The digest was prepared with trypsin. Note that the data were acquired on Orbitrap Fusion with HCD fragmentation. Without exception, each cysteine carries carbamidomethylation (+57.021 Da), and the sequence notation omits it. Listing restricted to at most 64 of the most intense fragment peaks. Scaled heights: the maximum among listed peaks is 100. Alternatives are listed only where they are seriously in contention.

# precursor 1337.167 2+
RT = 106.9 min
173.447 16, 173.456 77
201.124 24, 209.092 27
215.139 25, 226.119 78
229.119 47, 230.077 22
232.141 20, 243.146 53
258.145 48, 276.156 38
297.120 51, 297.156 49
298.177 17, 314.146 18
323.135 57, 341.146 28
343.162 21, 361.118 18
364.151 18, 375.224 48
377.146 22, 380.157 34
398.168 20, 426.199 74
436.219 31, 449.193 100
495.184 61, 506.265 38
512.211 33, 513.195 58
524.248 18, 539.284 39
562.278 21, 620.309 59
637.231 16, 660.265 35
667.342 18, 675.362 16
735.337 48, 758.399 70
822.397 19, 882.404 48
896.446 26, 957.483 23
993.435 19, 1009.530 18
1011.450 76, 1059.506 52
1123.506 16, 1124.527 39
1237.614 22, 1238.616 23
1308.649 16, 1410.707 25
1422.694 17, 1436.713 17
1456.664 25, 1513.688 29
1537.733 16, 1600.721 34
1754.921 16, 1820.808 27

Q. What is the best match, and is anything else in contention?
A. LDNKPAQEIQNNALIEFDNMVEK
Certainty: confident, 99%

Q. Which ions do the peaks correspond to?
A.
- y8, 1011.450
- int(PAQE), 426.199
- y5, 620.309
- int(PAQ), 297.156
- y3, 375.224
- y6, 735.337
- y2-H2O, 258.145
- y7, 882.404
- b2, 229.119
- y9, 1124.527
- int(PAQEI), 539.284
- y4, 506.265
- y2, 276.156
- b8, 896.446
- a2, 201.124
- y10 isotope, 1238.616
- int(FDN), 377.146
- y10, 1237.614
- b3, 343.162
- y8-H2O, 993.435
- b9, 1009.530
- int(DNM), 361.118
- int(PAQEIQ), 667.342
- y12, 1422.694
- b13, 1436.713
- y11, 1308.649
Apparently also in the isolation window: QGQTDFIGYSGPAGGDWDM[Oxidation]LIGCGR, 2+, precursor 1337.59. Ions: y2 232.141, b3 314.146, y4 449.193, y5 562.278, y6 675.362, y7 822.397, y9 1123.506